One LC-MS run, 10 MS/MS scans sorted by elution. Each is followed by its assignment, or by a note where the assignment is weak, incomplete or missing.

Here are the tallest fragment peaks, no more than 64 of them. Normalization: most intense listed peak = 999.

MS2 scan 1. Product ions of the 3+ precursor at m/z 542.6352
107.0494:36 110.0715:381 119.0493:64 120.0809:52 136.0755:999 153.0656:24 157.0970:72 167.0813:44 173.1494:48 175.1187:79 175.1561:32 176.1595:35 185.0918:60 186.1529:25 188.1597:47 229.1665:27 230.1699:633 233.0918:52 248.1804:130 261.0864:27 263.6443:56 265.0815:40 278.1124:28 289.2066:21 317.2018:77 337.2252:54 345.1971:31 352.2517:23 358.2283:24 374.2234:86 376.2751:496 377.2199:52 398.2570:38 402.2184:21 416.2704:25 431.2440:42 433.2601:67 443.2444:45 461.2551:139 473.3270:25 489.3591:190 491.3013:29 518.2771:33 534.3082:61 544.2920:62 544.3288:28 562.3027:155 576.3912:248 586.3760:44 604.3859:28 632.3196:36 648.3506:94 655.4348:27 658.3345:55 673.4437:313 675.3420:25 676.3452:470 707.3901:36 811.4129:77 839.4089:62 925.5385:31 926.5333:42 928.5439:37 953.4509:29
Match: [TMT6plex]-SGSTNYNPSLK[TMT6plex]
Conf.: confident
Alternatives: nothing close
Modifications: a TMT 6/10/11-plex tag on the N-terminus and a TMT 6/10/11-plex tag on K11
Molecular formula: C65[13C]8H118N16[15N]2O23
Calculated mass: 1624.8826 Da
Error: +0.7 ppm
Backbone bonds with an ion: 10 of 10
Observed mass: 1624.884 Da
Fragment matches: 136.0755 = immonium Y; 157.0970 = int(PS-CO); 167.0813 = int(PS-H2O); 185.0918 = int(PS); 230.1699 = tag ion; 278.1124 = int(NY); 289.2066 = a1+; 317.2018 = b1+; 337.2252 = y4++; 374.2234 = b2+; 376.2751 = y1+; 433.2601 = a3+; 443.2444 = b3-H2O+; 461.2551 = b3+; 489.3591 = y2+; 534.3082 = a4+; 544.2920 = b4-H2O+; 562.3027 = b4+; 576.3912 = y3+; 648.3506 = a5+; 655.4348 = y4-H2O+; 658.3345 = b5-H2O+; 673.4437 = y4+; 676.3452 = b5+; 811.4129 = a6+; 839.4089 = b6+; 953.4509 = b7+

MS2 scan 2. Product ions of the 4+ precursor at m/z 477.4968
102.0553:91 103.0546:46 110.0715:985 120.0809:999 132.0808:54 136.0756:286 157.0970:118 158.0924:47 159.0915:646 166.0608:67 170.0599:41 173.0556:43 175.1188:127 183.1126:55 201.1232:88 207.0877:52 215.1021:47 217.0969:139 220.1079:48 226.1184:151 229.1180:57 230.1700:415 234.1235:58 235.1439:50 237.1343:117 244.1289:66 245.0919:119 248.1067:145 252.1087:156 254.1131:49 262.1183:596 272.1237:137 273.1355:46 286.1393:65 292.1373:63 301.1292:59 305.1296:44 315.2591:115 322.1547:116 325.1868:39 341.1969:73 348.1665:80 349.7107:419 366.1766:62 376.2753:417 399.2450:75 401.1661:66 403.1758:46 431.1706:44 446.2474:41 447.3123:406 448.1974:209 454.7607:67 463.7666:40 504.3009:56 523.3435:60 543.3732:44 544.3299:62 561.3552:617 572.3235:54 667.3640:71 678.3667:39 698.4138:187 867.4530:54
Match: FNWYVDGVEVHNAK[TMT6plex]
Conf.: confident
Alternatives: nothing close
Modifications: a TMT 6/10/11-plex tag on K14
Molecular formula: C86[13C]4H128N21[15N]O24
Calculated mass: 1905.9576 Da
Error: +0.2 ppm
Backbone bonds with an ion: 8 of 13
Observed mass: 1905.958 Da
Fragment matches: 102.0553 = immonium E; 110.0715 = immonium H; 120.0809 = immonium F; 136.0756 = immonium Y; 157.0970 = int(GV); 159.0915 = immonium W; 173.0556 = int(DG); 201.1232 = int(VE-CO); 215.1021 = int(VD); 229.1180 = int(VE); 230.1700 = tag ion; 234.1235 = a2+; 237.1343 = int(VH); 245.0919 = b2-NH3+; 252.1087 = int(HN); 262.1183 = b2+; 272.1237 = int(VDG); 273.1355 = int(NW-CO); 286.1393 = int(GVE); 301.1292 = int(NW); 341.1969 = y4-NH3++; 348.1665 = int(EVH-H2O); 349.7107 = y4++; 366.1766 = int(EVH); 376.2753 = y1+; 399.2450 = y5++; 401.1661 = int(DGVE); 431.1706 = b3-NH3+; 447.3123 = y2+; 448.1974 = b3+; 454.7607 = y6-H2O++; 463.7666 = y6++; 544.3299 = y3-NH3+; 561.3552 = y3+; 698.4138 = y4+

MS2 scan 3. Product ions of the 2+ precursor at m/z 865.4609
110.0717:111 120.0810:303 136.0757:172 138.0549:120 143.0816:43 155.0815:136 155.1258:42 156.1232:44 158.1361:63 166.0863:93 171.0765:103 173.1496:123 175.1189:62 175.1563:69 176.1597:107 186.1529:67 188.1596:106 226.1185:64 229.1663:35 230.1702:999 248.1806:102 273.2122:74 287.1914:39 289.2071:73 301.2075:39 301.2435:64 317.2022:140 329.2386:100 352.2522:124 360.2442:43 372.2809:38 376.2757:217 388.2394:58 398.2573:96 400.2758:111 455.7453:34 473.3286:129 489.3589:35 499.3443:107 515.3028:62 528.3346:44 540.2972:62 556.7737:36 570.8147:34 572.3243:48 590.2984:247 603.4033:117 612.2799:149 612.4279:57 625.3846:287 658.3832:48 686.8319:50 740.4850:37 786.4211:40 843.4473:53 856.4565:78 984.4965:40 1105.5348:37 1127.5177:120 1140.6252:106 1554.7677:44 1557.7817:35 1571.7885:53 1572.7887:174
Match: [TMT6plex]-SASDLTWDNLK[TMT6plex] plus a sodium ion in place of a proton (+21.982 Da), site not determined
Conf.: fairly confident
Alternatives: nothing close
Organism: Homo sapiens
Observed mass: 1728.907 Da
Fragment matches: 230.1702 = tag ion; 289.2071 = a1+; 317.2022 = b1+; 360.2442 = a2+; 376.2757 = y1+; 388.2394 = b2+; 489.3589 = y2+; 570.8147 = y7++; 590.2984 = b4+; 603.4033 = y3+; 786.4211 = b6-H2O+; 856.4565 = parent-H2O++; 1127.5177 = b8+; 1140.6252 = y7+

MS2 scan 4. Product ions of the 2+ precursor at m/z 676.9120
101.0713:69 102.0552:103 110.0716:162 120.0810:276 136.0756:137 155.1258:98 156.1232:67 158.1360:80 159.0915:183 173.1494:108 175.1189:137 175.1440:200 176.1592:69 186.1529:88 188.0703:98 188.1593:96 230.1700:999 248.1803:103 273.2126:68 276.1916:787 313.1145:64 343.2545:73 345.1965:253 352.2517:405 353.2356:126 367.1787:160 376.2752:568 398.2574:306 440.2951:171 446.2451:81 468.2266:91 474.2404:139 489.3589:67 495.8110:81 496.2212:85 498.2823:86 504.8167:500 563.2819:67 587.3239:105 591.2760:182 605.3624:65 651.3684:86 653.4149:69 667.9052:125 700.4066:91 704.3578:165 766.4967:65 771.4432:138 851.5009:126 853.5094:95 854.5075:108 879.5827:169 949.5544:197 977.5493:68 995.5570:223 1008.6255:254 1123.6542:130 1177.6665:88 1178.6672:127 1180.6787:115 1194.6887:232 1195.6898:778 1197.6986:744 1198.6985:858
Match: not identified
Observed mass: 1351.809 Da

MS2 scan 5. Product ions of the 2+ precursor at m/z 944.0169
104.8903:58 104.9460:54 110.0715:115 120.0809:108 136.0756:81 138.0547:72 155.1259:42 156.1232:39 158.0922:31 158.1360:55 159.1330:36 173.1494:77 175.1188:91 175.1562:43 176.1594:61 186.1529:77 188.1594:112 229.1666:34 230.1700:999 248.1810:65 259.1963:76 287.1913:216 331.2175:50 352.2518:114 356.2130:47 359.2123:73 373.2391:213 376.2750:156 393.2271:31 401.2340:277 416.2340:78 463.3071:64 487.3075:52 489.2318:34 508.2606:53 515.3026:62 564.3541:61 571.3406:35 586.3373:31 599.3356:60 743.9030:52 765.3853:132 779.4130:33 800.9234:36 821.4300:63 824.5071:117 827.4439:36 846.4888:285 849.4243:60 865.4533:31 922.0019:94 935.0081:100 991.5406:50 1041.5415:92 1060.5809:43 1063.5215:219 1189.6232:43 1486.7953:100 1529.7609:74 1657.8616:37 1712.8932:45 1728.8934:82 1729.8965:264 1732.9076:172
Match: [TMT6plex]-GNPTVEVDLFTSK[TMT6plex], carrying a sodium ion in place of a proton (+21.982 Da) at an undetermined site
Conf.: fairly confident
Alternatives: nothing close
Organism: Homo sapiens
Observed mass: 1886.019 Da
Fragment matches: 120.0809 = immonium F; 230.1700 = tag ion; 259.1963 = a1+; 287.1913 = b1+; 373.2391 = a2+; 376.2750 = y1+; 401.2340 = b2+; 463.3071 = y2+; 564.3541 = y3+; 571.3406 = a4+; 599.3356 = b4+; 743.9030 = y11++; 800.9234 = y12++; 824.5071 = y5+; 827.4439 = b6+; 935.0081 = parent-H2O++; 1060.5809 = y7+; 1063.5215 = b8+; 1189.6232 = y8+; 1486.7953 = y11+

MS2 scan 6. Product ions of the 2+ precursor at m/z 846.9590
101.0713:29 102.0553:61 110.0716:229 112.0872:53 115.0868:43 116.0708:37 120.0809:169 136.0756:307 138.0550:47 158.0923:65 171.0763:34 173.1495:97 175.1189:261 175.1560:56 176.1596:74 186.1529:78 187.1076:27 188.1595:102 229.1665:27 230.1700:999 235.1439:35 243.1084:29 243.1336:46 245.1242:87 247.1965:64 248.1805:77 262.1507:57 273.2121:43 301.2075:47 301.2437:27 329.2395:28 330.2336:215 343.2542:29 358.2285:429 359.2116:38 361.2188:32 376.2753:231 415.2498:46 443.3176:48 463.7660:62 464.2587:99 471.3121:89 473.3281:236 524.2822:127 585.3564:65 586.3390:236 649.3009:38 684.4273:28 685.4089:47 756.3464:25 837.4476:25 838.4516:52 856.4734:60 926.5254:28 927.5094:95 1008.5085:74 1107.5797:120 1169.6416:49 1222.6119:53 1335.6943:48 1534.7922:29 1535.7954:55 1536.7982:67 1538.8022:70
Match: [TMT6plex]-QIN[Deamidated]VGNALEYVSR
Conf.: confident
Alternatives: nothing close
Modifications: a TMT 6/10/11-plex tag on the N-terminus and deamidation on N3
Molecular formula: C71[13C]4H122N19[15N]O24
Calculated mass: 1691.9045 Da
Error: -0.6 ppm
Backbone bonds with an ion: 10 of 12
Organism: Homo sapiens
Observed mass: 1691.903 Da
Fragment matches: 101.0713 = immonium Q; 102.0553 = immonium E; 112.0872 = immonium R-NH3; 136.0756 = immonium Y; 158.0923 = y1-NH3+; 175.1189 = y1+; 187.1076 = int(VS); 230.1700 = tag ion; 243.1084 = int(GNA); 243.1336 = int(LE); 245.1242 = y2-NH3+; 262.1507 = y2+; 330.2336 = a1+; 358.2285 = b1+; 361.2188 = y3+; 443.3176 = a2+; 471.3121 = b2+; 524.2822 = y4+; 586.3390 = b3+; 685.4089 = b4+; 837.4476 = y7+; 838.4516 = parent-NH3++; 856.4734 = b6+; 927.5094 = b7+; 1008.5085 = y9+; 1107.5797 = y10+; 1169.6416 = b9+; 1222.6119 = y11+; 1335.6943 = y12+

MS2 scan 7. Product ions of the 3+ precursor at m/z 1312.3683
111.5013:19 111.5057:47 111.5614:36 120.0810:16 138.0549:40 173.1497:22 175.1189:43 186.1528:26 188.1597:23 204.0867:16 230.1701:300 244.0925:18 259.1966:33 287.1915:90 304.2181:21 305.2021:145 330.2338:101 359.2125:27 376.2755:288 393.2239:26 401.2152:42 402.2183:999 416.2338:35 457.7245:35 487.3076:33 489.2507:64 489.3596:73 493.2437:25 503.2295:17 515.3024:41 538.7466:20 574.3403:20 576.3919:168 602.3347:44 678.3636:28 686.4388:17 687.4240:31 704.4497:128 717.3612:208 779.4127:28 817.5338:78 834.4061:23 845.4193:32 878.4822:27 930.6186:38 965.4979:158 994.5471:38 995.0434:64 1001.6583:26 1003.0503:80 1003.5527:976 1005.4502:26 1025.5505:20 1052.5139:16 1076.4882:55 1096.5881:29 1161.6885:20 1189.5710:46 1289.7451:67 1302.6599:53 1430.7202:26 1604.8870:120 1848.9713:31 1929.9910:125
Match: [TMT6plex]-FSMLVAAIQSAGLTETLNREGVYTVFAPTNEAFR with an M+2 precursor
Conf.: tentative
Alternatives: [TMT6plex]-SPALRRTGSTPSIASTHSELSTYSNNSGNAAVIK[TMT6plex] with an M+2 precursor (doubtful)
More than one peptide fits the precursor and some of the fragments.
Observed mass: 3934.083 Da (M+2 peak)
Fragment matches, taking the likeliest candidate: 120.0810 = immonium F; 175.1189 = y1+; 230.1701 = tag ion; 393.2239 = y3+; 834.4061 = y7+; 1052.5139 = y9+

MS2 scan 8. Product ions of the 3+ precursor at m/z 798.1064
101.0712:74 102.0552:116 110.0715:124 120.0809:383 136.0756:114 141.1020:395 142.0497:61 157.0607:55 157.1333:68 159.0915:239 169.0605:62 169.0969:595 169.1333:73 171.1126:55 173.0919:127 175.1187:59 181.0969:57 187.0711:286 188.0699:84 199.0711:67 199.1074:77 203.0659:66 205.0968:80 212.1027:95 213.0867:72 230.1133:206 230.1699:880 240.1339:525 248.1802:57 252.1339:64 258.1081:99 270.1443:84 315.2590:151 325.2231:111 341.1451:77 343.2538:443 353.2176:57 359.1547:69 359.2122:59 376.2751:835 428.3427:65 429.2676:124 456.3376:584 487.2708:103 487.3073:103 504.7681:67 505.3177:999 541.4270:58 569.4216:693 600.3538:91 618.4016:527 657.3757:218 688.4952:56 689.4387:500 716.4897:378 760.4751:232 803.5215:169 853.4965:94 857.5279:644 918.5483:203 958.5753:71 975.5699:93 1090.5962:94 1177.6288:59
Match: [TMT6plex]-LLLFSDGN[Deamidated]SQ[Deamidated]GATPAAIEK[TMT6plex]
Conf.: leaning
Alternatives: [TMT6plex]-LLLFSDGN[Deamidated]SQGATPAAIEK[TMT6plex] with an M+1 precursor (doubtful)
A deamidated peptide is hard to tell from a heavier isotope of the unmodified one.
Organism: Homo sapiens
Observed mass: 2391.297 Da
Fragment matches, taking the likeliest candidate: 102.0552 = immonium E; 120.0809 = immonium F; 141.1020 = int(PA-CO); 169.0969 = int(PA); 171.1126 = int(TP-CO); 173.0919 = int(AT); 181.0969 = int(TP-H2O); 187.0711 = int(Q[Deamidated]G); 199.1074 = int(TP); 203.0659 = int(SD); 212.1027 = int(GAT-H2O); 230.1133 = int(GAT); 230.1699 = tag ion; 240.1339 = int(PAA); 252.1339 = int(ATP-H2O); 258.1081 = int(Q[Deamidated]GA); 270.1443 = int(ATP); 315.2590 = a1+; 343.2538 = b1+; 353.2176 = int(PAAI); 359.1547 = int(Q[Deamidated]GAT); 376.2751 = y1+; 428.3427 = a2+; 429.2676 = y6++; 456.3376 = b2+; 487.3073 = y2-H2O+; 505.3177 = y2+; 541.4270 = a3+; 569.4216 = b3+; 618.4016 = y3+; 688.4952 = a4+; 689.4387 = y4+; 716.4897 = b4+; 760.4751 = y5+; 803.5215 = b5+; 857.5279 = y6+; 918.5483 = b6+; 958.5753 = y7+; 975.5699 = b7+; 1090.5962 = b8+; 1177.6288 = b9+

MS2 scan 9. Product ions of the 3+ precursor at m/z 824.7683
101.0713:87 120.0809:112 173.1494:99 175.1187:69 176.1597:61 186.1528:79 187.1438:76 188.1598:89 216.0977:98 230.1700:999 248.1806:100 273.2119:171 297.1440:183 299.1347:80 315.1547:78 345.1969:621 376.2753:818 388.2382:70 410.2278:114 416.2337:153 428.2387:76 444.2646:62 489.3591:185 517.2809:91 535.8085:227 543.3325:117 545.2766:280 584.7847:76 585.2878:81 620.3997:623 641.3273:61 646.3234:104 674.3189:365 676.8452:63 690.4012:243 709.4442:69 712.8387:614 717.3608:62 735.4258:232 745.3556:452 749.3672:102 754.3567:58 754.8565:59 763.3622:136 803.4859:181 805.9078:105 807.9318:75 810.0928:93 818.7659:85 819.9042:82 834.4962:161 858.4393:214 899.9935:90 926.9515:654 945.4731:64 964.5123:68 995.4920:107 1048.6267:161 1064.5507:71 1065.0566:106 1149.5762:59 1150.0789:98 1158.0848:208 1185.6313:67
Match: [TMT6plex]-DAEEAISQTIDTIVDMIK[TMT6plex] plus a sodium ion in place of a proton (+21.982 Da), site not determined
Conf.: fairly confident
Alternatives: nothing close
Organism: Homo sapiens
Observed mass: 2471.283 Da
Fragment matches: 101.0713 = immonium Q; 216.0977 = int(SQ); 230.1700 = tag ion; 345.1969 = b1+; 376.2753 = y1+; 388.2382 = a2+; 416.2337 = b2+; 489.3591 = y2+; 517.2809 = a3+; 545.2766 = b3+; 620.3997 = y3+; 646.3234 = a4+; 674.3189 = b4+; 717.3608 = a5+; 735.4258 = y4+; 745.3556 = b5+; 807.9318 = y12++; 818.7659 = parent-H2O+++; 834.4962 = y5+; 858.4393 = b6+; 899.9935 = y14++; 945.4731 = b7+; 964.5123 = y15++; 1048.6267 = y7+; 1064.5507 = y17++; 1065.0566 = y17++ iso1; 1185.6313 = y8+

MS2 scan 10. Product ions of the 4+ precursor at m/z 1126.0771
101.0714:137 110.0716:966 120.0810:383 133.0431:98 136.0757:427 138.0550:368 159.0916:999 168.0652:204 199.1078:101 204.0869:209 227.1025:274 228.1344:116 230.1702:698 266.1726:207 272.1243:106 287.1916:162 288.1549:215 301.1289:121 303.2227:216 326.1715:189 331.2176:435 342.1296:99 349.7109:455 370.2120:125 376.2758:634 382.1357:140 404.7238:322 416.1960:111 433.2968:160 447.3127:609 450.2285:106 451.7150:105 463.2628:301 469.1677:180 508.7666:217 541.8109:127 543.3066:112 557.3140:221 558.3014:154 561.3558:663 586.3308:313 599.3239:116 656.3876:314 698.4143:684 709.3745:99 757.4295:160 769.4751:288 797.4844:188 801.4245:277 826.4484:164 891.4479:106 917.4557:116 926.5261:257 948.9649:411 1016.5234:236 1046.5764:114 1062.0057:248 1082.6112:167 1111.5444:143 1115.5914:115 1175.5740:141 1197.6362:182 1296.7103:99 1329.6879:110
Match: [TMT6plex]-TPEVTC[Carbamidomethyl]VVVDVSHEDPEVQFK[TMT6plex]WYVDGVEVHNAK[TMT6plex] with an M+2 precursor
Conf.: leaning
Alternatives: [TMT6plex]-TPEVTC[Carbamidomethyl]VVVDVSHEDPEVQ[Deamidated]FK[TMT6plex]WYVDGVEVHNAK[TMT6plex] with an M+1 precursor (doubtful)
A deamidated peptide is hard to tell from a heavier isotope of the unmodified one.
Organism: Homo sapiens
Observed mass: 4500.279 Da (M+2 peak)
Fragment matches, taking the likeliest candidate: 101.0714 = immonium Q; 110.0716 = immonium H; 120.0810 = immonium F; 133.0431 = immonium C(cam); 136.0757 = immonium Y; 159.0916 = immonium W; 199.1078 = int(PE-CO); 227.1025 = int(PE); 228.1344 = int(VQ); 230.1702 = tag ion; 272.1243 = int(VDG); 303.2227 = a1+; 326.1715 = int(PEV); 331.2176 = b1+; 342.1296 = int(EDP); 349.7109 = y4++; 376.2758 = y1+; 382.1357 = int(HED); 447.3127 = y2+; 469.1677 = int(SHED); 541.8109 = y8++; 557.3140 = b3+; 561.3558 = y3+; 599.3239 = y9++; 656.3876 = b4+; 698.4143 = y4+; 757.4295 = b5+; 797.4844 = y5+; 891.4479 = b14++; 917.4557 = b6+; 926.5261 = y6+; 948.9649 = b15++; 1016.5234 = b7+; 1062.0057 = b17++; 1082.6112 = y8+; 1111.5444 = b18++; 1115.5914 = b8+; 1175.5740 = b19++; 1197.6362 = y9+; 1296.7103 = y10+; 1329.6879 = b10+

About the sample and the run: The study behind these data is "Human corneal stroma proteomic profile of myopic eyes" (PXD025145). Sample organism: Homo sapiens. Conditions of this sample: run type: fraction series; material: corneal stroma tissue (surgical lenticule); clinical group: myopia; tmt channels: low myopia (3 pools) and high myopia (3 pools); fraction: fraction 8. Digestion protease: trypsin. Instrument: Q Exactive; fragmentation: HCD.